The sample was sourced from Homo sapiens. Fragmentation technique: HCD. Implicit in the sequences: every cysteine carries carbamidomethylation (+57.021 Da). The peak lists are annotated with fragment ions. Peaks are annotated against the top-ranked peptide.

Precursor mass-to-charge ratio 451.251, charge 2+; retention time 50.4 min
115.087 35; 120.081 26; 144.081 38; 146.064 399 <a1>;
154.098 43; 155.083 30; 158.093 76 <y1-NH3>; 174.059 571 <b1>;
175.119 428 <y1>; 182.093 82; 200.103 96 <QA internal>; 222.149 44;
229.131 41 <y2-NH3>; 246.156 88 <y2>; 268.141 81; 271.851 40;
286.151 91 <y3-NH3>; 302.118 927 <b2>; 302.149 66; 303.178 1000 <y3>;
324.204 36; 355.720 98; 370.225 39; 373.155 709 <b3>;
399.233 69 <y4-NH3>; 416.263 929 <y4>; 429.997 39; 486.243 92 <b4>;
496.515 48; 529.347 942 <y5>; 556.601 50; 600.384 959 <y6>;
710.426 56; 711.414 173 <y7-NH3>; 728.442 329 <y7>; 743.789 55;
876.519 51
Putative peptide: [Acetyl]-MQALLGAR [99%]
Modified residues: acetylation on the N-terminus | Chemical formula: C38H68N12O11S | Bonds covered: 7 of 7 | Species: Homo sapiens | Measured neutral mass: 900.487 Da | Order not fixed by the main ion series: none